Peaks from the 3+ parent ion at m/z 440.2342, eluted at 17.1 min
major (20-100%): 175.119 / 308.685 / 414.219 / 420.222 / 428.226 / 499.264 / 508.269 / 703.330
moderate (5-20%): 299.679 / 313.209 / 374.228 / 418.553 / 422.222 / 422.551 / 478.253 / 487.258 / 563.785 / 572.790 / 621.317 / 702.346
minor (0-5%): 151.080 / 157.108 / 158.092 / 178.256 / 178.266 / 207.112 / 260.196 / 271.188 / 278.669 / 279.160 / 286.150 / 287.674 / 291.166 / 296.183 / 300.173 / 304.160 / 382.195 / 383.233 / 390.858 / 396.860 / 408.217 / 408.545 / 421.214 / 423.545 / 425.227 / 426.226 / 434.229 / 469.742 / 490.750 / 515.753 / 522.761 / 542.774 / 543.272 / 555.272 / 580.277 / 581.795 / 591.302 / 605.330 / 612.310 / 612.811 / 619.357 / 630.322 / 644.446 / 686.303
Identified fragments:
ion	m/z
y1 +R	175.119
y2 +E	304.160
y4++ +RR	308.685
y8++	581.795
b5	703.330
b7++ +RR	508.269
b8++ +E	572.790
y1-H2O	157.108
y1-NH3	158.092
y2-H2O	286.150
y4-H2O++	299.679
y4-NH3++	300.173
b5-NH3	686.303
b6-H2O++	421.214
b7-H2O++	499.264
b8-H2O++	563.785
precursor-H2O+++	434.229
internal RR	313.209
Likeliest peptide: RFFHDRRER (prob. 98%)
Modified residues: none; Elemental formula: C57H87N23O14; Monoisotopic mass: 1317.6803 Da; Mass error: +0.4 ppm; Intensity explained: 45%; Protein: Germinal-center associated nuclear protein (MCM3AP, O60318); Order not fixed by the main ion series: F2-D5

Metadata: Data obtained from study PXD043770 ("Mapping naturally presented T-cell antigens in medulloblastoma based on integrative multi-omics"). organism=Homo sapiens. Sample conditions: material: brain tumor tissue; clinical group: medulloblastoma; extract: HLA class I immunoprecipitation (W6/32). Data were acquired on peptides that had not been treated with a protease. The peptide ions were fragmented by CID; the mass spectrometer was Orbitrap Fusion Lumos.